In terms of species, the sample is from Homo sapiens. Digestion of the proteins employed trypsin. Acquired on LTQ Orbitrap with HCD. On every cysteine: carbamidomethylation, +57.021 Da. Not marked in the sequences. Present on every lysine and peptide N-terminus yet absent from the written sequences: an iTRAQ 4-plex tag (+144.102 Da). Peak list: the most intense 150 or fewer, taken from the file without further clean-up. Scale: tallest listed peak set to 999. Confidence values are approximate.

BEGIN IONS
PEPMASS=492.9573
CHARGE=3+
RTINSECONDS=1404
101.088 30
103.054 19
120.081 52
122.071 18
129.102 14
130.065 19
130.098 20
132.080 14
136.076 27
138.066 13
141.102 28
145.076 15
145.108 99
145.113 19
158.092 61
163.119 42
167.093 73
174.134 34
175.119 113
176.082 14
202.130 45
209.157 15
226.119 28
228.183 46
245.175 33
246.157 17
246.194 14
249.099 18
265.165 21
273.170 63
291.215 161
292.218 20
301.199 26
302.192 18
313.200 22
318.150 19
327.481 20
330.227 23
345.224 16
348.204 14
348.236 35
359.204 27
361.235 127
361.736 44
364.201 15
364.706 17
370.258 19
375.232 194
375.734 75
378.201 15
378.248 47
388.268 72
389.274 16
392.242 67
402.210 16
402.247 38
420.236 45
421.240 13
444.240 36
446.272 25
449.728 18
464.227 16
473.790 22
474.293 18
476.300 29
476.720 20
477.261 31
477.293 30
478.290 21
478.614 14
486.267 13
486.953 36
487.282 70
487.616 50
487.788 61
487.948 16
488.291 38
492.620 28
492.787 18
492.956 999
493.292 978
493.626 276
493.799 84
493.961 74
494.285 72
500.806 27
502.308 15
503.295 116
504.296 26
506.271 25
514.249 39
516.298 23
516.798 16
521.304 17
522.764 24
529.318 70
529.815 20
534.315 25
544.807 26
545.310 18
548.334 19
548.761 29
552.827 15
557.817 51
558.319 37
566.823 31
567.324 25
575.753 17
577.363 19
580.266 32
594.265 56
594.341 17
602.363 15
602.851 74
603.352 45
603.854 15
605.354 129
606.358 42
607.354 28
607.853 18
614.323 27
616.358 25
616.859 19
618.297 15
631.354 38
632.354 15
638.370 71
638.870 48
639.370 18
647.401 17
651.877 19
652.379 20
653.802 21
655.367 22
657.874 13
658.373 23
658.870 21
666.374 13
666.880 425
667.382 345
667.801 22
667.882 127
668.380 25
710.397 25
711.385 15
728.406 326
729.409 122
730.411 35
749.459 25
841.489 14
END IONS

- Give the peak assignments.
  y1 at 175.119 | y2 at 246.157 | y3 at 345.224 | y4 at 446.272 | y5 at 503.295 | y6 at 631.354 | y7 at 728.406 | y7²⁺ at 364.706 | y8²⁺ at 500.806 | y9²⁺ at 529.318 | y10²⁺ at 602.851 | y11²⁺ at 638.370 | b1 at 202.130 | b2 at 273.170 | b3 at 420.236 | b4 at 477.261 | b5 at 749.459 | b5²⁺ at 375.232 | b8²⁺ at 516.298 | b9²⁺ at 566.823 | b10²⁺ at 616.358 | b11²⁺ at 651.877 | y1-NH3 at 158.092 | y5-NH3 at 486.267 | y6-NH3 at 614.323 | y7-H2O at 710.397 | y7-NH3 at 711.385 | y10-NH3²⁺ at 594.341 | b9-H2O²⁺ at 557.817 | b10-H2O²⁺ at 607.354 | a1 at 174.134 | a2 at 245.175 | a3 at 392.242 | prec-H2O³⁺ at 486.953 | prec-NH3³⁺ at 487.282 | prec³⁺ at 492.956 | PQ internal at 226.119 | GK internal at 330.227 | KP internal at 370.258 | FGK internal at 477.293 | AFGK internal at 548.334 | imm F at 120.081 | intact tag at 145.108 | b5²⁺+i at 375.734 | b3+i at 421.240 | prec-NH3³⁺+i at 487.616 | prec-NH3³⁺+2i at 487.948 | prec³⁺+i at 493.292 | prec³⁺+2i at 493.626 | prec³⁺+3i at 493.961 | y5+i at 504.296 | b8²⁺+i at 516.798 | y9²⁺+i at 529.815 | b9-H2O²⁺+i at 558.319 | b9²⁺+i at 567.324 | y10²⁺+i at 603.352 | y10²⁺+2i at 603.854 | b10-H2O²⁺+i at 607.853 | b10²⁺+i at 616.859 | y6+i at 632.354 | y11²⁺+i at 638.870 | y11²⁺+2i at 639.370 | b11²⁺+i at 652.379 | y7+i at 729.409 | y7+2i at 730.411

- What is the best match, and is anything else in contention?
  GAFGKPQGTVAR, high, 99%

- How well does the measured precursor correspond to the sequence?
  The deviation from the calculated m/z of 492.9557 is +3.3 ppm.